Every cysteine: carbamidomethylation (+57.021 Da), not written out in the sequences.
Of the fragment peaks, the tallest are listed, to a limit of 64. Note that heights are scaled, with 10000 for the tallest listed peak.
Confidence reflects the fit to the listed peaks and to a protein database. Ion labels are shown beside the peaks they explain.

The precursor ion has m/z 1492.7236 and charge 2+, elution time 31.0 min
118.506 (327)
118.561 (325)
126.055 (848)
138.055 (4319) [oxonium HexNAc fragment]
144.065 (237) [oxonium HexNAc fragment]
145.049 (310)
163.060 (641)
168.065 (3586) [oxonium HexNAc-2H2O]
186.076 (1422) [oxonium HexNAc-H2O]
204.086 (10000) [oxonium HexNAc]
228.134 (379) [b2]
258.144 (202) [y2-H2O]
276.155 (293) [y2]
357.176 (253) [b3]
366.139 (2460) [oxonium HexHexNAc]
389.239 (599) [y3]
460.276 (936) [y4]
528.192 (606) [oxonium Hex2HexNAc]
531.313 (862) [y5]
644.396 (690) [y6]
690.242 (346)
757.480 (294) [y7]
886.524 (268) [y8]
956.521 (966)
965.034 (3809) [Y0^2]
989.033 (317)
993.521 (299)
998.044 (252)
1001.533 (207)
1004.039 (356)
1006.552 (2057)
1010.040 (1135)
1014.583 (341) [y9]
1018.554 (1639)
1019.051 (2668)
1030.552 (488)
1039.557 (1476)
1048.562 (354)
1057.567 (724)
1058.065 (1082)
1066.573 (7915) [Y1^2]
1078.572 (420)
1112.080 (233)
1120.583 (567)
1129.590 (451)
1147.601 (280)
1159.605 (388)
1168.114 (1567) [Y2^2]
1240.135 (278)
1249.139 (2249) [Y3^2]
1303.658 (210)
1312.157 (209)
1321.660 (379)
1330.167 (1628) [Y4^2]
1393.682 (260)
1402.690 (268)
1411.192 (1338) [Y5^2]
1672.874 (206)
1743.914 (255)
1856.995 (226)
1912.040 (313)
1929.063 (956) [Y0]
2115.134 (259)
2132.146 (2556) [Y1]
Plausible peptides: {"NLEKN(HexNAc2Hex4)STKQEILAALEK picked at isotope +1": "high, 90%"}
PTMs: an N-glycan of composition HexNAc2Hex4 on N5
Formula: C123H211N25O59
Observed mass: 2983.433 Da (M+1 peak)

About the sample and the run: Sample: Homo sapiens. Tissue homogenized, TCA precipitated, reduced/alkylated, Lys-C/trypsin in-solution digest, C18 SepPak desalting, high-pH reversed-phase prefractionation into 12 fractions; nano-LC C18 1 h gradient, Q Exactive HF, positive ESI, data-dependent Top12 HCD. The sample: material: right atrium biopsy; clinical group: mitral valve regurgitation; fraction: 8. Cleavage enzyme: trypsin. Which fragmentation method? HCD.